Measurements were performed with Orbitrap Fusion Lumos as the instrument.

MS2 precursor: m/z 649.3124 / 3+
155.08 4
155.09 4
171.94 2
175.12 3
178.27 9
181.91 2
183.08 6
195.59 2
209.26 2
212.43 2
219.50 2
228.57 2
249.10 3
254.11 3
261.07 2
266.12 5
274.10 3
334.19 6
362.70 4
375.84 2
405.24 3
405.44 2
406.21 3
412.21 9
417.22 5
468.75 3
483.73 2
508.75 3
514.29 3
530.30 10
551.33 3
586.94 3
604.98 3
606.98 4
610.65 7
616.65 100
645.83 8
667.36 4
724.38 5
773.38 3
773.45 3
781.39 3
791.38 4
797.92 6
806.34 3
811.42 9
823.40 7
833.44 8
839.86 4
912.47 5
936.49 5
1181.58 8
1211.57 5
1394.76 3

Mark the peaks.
{"175.12": "y1", "183.08": "b2-98", "254.11": "b3-98", "334.19": "y6^2+", "362.70": "y7^2+", "406.21": "y8^2+", "412.21": "b8-98^2+", "417.22": "y4", "468.75": "b9-98^2+", "530.30": "y5", "616.65": "p-98^3+", "667.36": "y6", "724.38": "y7", "797.92": "y15^2+", "811.42": "y8", "823.40": "b8-98", "833.44": "y16^2+", "912.47": "y9", "936.49": "b9-98", "1181.58": "b12-98"}

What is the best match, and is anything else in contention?
[+42.0106]-S[+79.9663]AAADRLNLTSGHLNAGR
Chance of being right: 0.99

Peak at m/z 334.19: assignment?
The ion observed at m/z 334.19 is y6^2+. It represents the last 6 residues (HLNAGR), charge 2+.

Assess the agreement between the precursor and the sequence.
Error in ppm: -0.7 (calculated m/z 649.3128).

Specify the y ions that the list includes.
y1, y4, y5, y6, y7, y8, y9, y15 and y16.